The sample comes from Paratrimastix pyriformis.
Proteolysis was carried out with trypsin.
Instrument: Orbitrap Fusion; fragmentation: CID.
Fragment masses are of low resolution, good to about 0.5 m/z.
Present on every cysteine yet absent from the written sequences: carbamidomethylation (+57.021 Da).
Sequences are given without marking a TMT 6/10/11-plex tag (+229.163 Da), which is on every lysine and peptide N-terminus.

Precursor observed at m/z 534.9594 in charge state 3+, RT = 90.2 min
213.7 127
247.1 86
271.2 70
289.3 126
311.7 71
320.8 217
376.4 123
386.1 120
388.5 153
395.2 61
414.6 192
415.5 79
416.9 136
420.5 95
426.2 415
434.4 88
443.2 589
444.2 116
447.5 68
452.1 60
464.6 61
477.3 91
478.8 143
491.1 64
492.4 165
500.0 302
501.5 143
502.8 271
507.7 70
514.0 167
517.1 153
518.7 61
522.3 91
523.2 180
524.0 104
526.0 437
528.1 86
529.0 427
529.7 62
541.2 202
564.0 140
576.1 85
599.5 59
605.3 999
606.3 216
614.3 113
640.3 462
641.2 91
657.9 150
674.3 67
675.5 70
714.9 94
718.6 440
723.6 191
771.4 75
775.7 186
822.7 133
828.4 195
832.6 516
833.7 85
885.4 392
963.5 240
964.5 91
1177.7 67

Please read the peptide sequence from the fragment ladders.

The precursor sits at m/z 534.9594 with charge 3+, so the neutral mass is 1601.856 Da.

Start at 19.018 (water plus a proton) and follow the y series from the C-terminus:
y2 289.3: +270.3 = possibly N + R
y3 426.2: +136.9 = H
y4 541.2: +115.0 = D
y5 640.3: +99.1 = V
y6 771.4: +131.1 = M
y7 828.4: +57.0 = G
y8 885.4: +57.0 = G
Going from the last y ion to the whole peptide (MH+): 717.5 = possibly K(+229.16) + M, after taking off the terminal +229.16

b series read N-terminus first; origin at a proton (1.007):
b2 492.4: +491.4 = possibly D + F, or D + M(+15.99), or M + M, or V + Y, after taking off the terminal +229.16
b3 605.3: +112.9 = L/I
b4 718.6: +113.3 = L/I
b(n) 832.6: +114.0 = tentatively N, or G + G
b(n) 963.5: +130.9 = M
b(n) 1177.7: +214.2 = possibly D + V, or L/I + T
MH+ - H2O - last b ion: 407.2 = an unread stretch

These singly charged ions give only part of the sequence: [491.4]LLGGMVDH[270.3]. Leu and Ile weigh the same, so both are written L.

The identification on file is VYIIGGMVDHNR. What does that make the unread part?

The gap of 491.4 is (tmt)-VY, calculated 491.295.
The gap of 270.3 is NR, calculated 270.144.
Whole peptide: calculated 1601.855 Da, measured 1601.856.

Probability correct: 99%
Fragment assignments:
mz,ion
213.7,y3++
289.3,y2
320.8,y5++
386.1,y6++
414.6,y7++
416.9,b6++
426.2,y3
434.4,y8-H2O++
443.2,y8++
492.4,b2
500.0,y9++
523.2,y4-H2O
529.0,precursor-H2O+++
541.2,y4
605.3,b3
606.3,b3 isotope
640.3,y5
641.2,y5 isotope
657.9,b10++
714.9,b11++
718.6,b4
771.4,y6
828.4,y7
832.6,b6
833.7,b6 isotope
885.4,y8
963.5,b7
964.5,b7 isotope
1177.7,b9